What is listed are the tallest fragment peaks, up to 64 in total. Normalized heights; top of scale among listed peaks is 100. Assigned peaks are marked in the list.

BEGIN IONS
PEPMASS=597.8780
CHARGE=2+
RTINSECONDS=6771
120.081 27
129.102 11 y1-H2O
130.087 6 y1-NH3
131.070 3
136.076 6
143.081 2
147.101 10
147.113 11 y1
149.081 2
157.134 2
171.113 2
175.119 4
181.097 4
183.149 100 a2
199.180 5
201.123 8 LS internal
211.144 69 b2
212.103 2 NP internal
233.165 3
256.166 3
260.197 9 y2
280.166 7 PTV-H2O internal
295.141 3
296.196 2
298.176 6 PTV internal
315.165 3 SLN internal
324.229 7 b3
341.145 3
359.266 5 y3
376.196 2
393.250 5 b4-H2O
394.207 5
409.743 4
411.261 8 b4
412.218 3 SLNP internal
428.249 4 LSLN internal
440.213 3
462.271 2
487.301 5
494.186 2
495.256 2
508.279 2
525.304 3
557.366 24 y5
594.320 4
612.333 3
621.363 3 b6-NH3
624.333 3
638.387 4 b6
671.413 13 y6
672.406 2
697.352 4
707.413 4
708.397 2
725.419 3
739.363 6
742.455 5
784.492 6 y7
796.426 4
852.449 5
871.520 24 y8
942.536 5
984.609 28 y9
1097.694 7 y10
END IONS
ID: PLLSLNPTVLK (prob. 99%)
Theoretical neutral mass: 1193.7384 Da; Share of listed intensity explained: 70%; Cleavages seen: 9 of 10; Source protein: Dynein axonemal intermediate chain 4 (BOP5, Q5XPS1); Residues: 90-100; Species: Chlamydomonas reinhardtii; Stretches of unproven order: P7-T8

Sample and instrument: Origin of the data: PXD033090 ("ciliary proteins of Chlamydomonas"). The sample is from Chlamydomonas reinhardtii. The sample: strain: 21gr (CC-1690, mt+); genotype: wild type; material: cilia. Enzyme used for proteolysis: trypsin. How were the spectra acquired? On Q Exactive HF, using HCD.